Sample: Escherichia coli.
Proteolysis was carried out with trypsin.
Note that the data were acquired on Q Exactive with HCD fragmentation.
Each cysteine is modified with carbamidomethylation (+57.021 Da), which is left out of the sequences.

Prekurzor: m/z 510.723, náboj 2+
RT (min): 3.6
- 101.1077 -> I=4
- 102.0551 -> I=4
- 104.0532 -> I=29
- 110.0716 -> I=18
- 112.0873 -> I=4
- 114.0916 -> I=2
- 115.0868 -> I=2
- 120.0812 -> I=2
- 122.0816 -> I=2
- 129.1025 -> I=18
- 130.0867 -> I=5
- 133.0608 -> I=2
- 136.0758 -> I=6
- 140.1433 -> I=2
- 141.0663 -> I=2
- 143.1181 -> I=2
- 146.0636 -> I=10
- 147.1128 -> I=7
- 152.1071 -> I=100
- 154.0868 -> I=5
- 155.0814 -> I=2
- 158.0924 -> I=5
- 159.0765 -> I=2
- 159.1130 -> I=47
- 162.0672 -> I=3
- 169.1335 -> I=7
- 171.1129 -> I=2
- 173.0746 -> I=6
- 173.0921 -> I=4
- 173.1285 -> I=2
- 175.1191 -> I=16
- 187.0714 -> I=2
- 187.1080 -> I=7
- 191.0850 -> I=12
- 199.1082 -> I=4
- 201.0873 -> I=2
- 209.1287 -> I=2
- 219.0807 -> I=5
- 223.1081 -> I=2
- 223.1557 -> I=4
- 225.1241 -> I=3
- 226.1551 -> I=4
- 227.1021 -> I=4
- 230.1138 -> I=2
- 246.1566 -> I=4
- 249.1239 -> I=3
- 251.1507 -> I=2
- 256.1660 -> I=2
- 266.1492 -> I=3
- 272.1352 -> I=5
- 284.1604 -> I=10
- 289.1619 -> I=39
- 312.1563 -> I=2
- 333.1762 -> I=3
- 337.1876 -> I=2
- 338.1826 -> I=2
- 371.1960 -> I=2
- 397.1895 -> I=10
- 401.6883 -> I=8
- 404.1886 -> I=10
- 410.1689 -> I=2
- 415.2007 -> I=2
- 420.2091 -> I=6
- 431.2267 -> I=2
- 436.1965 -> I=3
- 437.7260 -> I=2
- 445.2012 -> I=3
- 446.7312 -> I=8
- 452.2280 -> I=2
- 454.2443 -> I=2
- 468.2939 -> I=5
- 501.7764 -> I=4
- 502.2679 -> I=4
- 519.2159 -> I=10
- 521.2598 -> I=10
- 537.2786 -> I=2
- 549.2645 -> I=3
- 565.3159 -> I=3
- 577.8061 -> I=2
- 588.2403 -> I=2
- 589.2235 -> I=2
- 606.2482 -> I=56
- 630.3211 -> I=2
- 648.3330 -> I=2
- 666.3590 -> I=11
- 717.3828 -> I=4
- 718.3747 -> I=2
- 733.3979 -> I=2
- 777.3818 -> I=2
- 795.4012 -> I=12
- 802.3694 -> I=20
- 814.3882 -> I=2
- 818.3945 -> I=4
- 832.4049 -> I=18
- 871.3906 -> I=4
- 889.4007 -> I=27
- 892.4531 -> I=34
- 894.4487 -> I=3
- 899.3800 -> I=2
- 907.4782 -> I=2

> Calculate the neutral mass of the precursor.
Applying (m/z − 1.00728) × 2 yields 1019.431 Da.

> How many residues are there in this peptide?
Number of residues: 8.

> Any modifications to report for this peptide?
Yes; crotonylation on K3.

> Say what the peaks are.
- y5, 606.2482
- y2, 289.1619
- immonium M, 104.0532
- y7, 889.4007
- y6, 802.3694
- y1, 175.1191
- a2, 191.0850
- y4, 519.2159
- y3, 404.1886
- b3-H2O, 397.1895
- y6^2, 401.6883
- b2, 219.0807
- y1-NH3, 158.0924
- y2-NH3, 272.1352
- immonium R-NH3, 112.0873
- y7-H2O, 871.3906
- y7^2, 445.2012
- y7-H2O^2, 436.1965
- y5-NH3, 589.2235
- y5-H2O, 588.2403
- b3, 415.2007

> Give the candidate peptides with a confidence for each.
MSK(cr)SDDNR
Probability correct: 99%